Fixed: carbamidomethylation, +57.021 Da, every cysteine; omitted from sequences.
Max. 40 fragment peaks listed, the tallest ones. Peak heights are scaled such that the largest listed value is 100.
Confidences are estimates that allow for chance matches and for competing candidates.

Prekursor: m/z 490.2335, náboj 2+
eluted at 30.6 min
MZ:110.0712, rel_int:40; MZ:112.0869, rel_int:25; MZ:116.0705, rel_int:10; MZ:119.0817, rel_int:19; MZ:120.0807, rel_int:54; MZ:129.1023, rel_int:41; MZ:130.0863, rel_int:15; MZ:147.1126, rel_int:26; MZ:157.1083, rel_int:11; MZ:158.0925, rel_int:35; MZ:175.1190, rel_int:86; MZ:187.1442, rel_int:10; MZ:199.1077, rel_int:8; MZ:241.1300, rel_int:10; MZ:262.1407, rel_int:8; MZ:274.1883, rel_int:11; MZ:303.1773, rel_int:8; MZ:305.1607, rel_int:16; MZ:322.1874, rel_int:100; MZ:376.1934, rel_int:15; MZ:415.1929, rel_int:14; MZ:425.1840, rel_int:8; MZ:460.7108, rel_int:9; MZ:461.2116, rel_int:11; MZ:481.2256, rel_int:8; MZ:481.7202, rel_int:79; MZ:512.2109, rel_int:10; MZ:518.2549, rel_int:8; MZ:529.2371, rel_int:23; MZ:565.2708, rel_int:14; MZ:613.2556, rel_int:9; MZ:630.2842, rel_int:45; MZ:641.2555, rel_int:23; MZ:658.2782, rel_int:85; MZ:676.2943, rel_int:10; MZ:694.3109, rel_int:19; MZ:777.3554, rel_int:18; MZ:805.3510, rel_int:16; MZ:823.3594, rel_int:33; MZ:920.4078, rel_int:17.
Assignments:
mz,ion
175.1190,y1
322.1874,y2
565.2708,y4
694.3109,y5
823.3594,y6
415.1929,b3
529.2371,b4
658.2782,b5
805.3510,b6
157.1083,y1-H2O
158.0925,y1-NH3
305.1607,y2-NH3
512.2109,b4-NH3
641.2555,b5-NH3
630.2842,a5
777.3554,a6
481.2256,p-H2O^2
481.7202,p-NH3^2
112.0869,imm R-NH3
120.0807,imm F
Assignment: REENEFR
Conf.: confident, 99%
Modifications: none
Elemental formula: C40H62N14O15
Monoisotopic mass: 978.4519 Da
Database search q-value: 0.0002
Species: Dehalobacter restrictus
Measured neutral mass: 978.452 Da
Specificity: one end was not made by the enzyme
Residues the ladder does not order: none

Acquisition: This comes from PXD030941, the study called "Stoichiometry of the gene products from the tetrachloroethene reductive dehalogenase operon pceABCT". Sample species: Dehalobacter restrictus. Proteins were digested with trypsin. Note that the data were acquired on Orbitrap Exploris 480 with HCD fragmentation.